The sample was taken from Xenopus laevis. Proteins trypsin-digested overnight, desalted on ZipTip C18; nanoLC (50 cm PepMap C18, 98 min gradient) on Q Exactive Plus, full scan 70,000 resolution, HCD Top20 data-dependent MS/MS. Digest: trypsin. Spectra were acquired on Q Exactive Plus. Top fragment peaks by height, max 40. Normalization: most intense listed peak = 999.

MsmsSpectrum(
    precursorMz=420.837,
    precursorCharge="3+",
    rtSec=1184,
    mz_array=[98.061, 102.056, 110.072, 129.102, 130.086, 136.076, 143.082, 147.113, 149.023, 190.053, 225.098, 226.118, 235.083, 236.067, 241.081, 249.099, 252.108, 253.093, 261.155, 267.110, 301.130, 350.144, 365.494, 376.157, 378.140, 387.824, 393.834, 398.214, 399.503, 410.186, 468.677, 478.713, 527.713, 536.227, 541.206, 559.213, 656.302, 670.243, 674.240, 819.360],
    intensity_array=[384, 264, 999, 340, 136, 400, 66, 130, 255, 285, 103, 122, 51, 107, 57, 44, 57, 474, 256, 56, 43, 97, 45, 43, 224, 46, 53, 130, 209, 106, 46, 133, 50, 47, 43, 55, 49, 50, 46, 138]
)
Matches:
- (+42.01)-M(+15.99)DHYEEHNK (99%)
PTMs: acetylation on the N-terminus and oxidation on M1; Calculated monoisotopic mass: 1259.4877 Da; Observed mass: 1259.489 Da; Residues the ladder does not order: none
Peaks accounted for: {"imm. H": 110.072, "internal DH": 253.093, "imm. Y": 136.076, "y1-H2O": 129.102, "b1": 190.053, "imm. E": 102.056, "y2": 261.155, "b3-CH4SO": 378.140, "p-CH4SO(3+)": 399.503, "y6": 819.360, "y1-NH3": 130.086, "y7(2+)": 478.713, "y3": 398.214, "y1": 147.113, "y6(2+)": 410.186, "internal DH-CO": 225.098, "internal HN": 252.108, "b2-CH4SO": 241.081, "internal EH": 267.110, "internal HYEE": 559.213, "b5-CH4SO": 670.243, "y8-NH3(2+)": 527.713, "y5": 656.302, "y8(2+)": 536.227, "internal EH-H2O": 249.099, "internal HY": 301.130, "b4-CH4SO": 541.206}